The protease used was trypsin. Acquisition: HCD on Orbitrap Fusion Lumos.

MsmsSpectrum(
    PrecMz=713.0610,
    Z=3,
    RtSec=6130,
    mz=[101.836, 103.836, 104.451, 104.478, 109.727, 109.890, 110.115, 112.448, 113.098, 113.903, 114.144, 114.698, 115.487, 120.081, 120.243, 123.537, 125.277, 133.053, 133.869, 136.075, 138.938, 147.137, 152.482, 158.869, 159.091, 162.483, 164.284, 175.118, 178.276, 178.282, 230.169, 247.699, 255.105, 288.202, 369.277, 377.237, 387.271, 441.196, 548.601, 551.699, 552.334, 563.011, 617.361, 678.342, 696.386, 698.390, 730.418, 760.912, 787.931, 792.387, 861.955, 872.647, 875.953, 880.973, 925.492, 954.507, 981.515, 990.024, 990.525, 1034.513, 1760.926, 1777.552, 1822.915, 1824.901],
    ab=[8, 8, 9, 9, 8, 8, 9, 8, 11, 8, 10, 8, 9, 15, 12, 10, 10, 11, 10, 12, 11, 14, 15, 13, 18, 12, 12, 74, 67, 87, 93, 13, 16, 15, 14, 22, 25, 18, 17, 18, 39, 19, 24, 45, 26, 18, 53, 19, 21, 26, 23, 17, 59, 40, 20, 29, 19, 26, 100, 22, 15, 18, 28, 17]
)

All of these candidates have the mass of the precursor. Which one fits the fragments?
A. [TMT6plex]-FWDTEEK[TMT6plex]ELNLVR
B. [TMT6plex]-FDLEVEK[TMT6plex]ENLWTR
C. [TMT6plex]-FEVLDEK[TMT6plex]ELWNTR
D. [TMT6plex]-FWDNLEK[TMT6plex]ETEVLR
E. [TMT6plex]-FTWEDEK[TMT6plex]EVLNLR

Option D.

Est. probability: 0.99
Fragment assignments: 230.169 cleaved tag; 175.118 y1; 875.953 b10++; 730.418 y10++; 678.342 b3; 880.973 y12++; 552.334 y7++; 696.386 b7++; 792.387 b4; 387.271 y3; 617.361 y5; 377.237 b1; 1034.513 b6; 787.931 y11++; 925.492 b11++; 760.912 b8++; 159.091 immonium W; 1760.926 y12; 288.202 y2; 120.081 immonium F